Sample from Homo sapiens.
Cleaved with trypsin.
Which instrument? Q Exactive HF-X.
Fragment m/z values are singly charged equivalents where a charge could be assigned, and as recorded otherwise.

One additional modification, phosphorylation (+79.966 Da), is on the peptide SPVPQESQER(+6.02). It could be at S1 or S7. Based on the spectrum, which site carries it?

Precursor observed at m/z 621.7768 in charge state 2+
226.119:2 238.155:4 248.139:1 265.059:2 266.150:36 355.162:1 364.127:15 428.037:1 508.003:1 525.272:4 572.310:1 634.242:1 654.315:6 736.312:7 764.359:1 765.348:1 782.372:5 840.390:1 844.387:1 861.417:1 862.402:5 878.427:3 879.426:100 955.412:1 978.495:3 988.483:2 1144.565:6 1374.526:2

The modified site is S1, giving S(+79.97)PVPQESQER(+6.02). A fit to b3 at 364.127, y5 at 654.315 and y7 at 879.426 is obtained with S1 and not with S7.

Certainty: very high, 99%
Assigned peaks: 525.272 -> y4; 654.315 -> y5; 782.372 -> y6; 879.426 -> y7; 978.495 -> y8; 265.059 -> b2; 364.127 -> b3; 764.359 -> y6-H2O; 765.348 -> y6-NH3; 861.417 -> y7-H2O; 862.402 -> y7-NH3; 266.150 -> b3-H3PO4; 226.119 -> int(PQ); 355.162 -> int(PQE)